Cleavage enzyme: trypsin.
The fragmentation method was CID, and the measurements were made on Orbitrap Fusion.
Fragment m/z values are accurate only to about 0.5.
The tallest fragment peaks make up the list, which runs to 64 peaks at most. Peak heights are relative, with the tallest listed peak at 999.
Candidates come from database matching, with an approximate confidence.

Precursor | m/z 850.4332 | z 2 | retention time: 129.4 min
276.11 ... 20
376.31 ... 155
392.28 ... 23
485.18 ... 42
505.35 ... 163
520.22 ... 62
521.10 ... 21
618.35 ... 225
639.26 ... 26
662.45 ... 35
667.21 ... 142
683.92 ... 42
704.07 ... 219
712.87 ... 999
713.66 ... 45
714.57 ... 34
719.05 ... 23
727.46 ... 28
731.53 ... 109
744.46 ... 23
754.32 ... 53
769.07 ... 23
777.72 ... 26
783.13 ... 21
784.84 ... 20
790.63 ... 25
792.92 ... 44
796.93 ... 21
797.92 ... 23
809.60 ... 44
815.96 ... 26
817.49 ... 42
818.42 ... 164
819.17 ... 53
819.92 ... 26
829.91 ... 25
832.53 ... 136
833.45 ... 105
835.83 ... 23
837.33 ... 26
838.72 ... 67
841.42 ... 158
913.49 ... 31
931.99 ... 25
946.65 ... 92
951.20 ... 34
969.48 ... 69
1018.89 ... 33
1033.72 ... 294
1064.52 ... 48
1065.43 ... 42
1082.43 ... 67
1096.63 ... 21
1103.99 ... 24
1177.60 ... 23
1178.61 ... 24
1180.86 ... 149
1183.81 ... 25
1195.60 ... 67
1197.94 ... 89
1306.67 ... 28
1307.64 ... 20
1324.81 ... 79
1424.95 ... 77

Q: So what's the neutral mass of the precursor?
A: 1698.852 Da, where the mass equals 2 times (m/z − 1.00728).

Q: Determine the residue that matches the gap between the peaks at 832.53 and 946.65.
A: The observed gap, 114.12, agrees with the residue mass of asparagine (N), 114.04.

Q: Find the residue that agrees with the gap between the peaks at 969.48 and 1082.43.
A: The match is leucine or isoleucine (L/I): gap 112.95, residue mass 113.08.

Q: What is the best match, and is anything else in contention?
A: DC(cam)PFFSNTLLEK(tmt) [confident, 99%]

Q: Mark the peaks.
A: 712.87 is y10++; 1033.72 is y7; 618.35 is y3; 704.07 is y10-H2O++; 505.35 is y2; 841.42 is prec-H2O++; 376.31 is y1; 1180.86 is y8; 667.21 is b5; 832.53 is y5; 731.53 is y4; 946.65 is y6; 1324.81 is b11; 1424.95 is y10; 969.48 is b8; 1195.60 is b10; 1082.43 is b9; 520.22 is b4; 754.32 is b6; 1064.52 is b9-H2O; 792.92 is y11++; 1306.67 is b11-H2O; 639.26 is a5; 1178.61 is b10-NH3; 1177.60 is b10-H2O; 521.10 is b4 isotope; 276.11 is b2

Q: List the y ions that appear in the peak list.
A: y1, y2, y3, y4, y5, y6, y7, y8, y10 and y11.